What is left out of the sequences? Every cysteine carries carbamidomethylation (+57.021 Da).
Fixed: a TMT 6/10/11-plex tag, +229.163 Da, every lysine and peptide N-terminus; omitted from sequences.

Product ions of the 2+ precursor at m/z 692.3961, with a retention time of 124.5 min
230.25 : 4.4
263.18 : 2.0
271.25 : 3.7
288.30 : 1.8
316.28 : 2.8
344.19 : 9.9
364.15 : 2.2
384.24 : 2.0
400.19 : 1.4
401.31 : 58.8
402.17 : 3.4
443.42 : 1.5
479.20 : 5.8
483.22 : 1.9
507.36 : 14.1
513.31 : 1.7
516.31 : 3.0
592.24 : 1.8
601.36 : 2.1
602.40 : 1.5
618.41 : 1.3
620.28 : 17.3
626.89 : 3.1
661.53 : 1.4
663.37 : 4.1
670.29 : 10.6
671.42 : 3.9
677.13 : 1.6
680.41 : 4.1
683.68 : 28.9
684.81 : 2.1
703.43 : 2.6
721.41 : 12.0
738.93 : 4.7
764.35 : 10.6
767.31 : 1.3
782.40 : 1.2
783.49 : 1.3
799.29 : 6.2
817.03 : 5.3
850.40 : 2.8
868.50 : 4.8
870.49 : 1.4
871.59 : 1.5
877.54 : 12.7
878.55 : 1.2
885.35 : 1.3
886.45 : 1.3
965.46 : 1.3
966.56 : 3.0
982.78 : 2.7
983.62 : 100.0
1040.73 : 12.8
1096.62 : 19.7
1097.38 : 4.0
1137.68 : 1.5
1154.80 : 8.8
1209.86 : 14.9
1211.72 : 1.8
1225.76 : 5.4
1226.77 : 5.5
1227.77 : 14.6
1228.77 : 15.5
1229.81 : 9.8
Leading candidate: NYLTFDIIR
Match probability: 99%
Mods: only the fixed ones
Calculated mass: 1382.7761 Da
Cleavages seen: 8 of 8
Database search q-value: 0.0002
Source protein: cysteine--tRNA ligase (PAPYR_3991, A0ABQ8UL42)
Position in protein: 63-71
Organism: Paratrimastix pyriformis
Marked peaks: 271.25: y2-NH3, 316.28: a1, 344.19: b1, 401.31: y3, 402.17: y3 iso1, 479.20: a2, 507.36: b2, 516.31: y4, 620.28: b3, 663.37: y5, 683.68: precursor-H2O++, 703.43: b4-H2O, 721.41: b4, 764.35: y6, 850.40: b5-H2O, 868.50: b5, 877.54: y7, 878.55: y7 iso1, 966.56: b6-NH3, 983.62: b6, 1040.73: y8, 1096.62: b7, 1209.86: b8

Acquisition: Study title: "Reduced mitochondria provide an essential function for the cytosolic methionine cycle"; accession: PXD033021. The sample was obtained from Paratrimastix pyriformis. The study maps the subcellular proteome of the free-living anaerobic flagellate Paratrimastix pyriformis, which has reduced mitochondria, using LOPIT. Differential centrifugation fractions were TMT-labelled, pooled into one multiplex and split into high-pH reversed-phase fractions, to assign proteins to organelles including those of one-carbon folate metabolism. Differential centrifugation fractions (9 pellets plus cytosol); SP3 trypsin digestion; TMT10plex labelling; pooled and high-pH reversed-phase fractionated into 8 fractions; nanoLC on 50 cm EASY-Spray column, Orbitrap Fusion SPS-MS3. Recorded for this sample: material: cells; tmt channels: differential centrifugation subcellular fractions (LOPIT). Proteins were cut into peptides with trypsin. Run on Orbitrap Fusion, fragmented with CID. Fragments were measured at unit resolution, so match them within 0.5 m/z.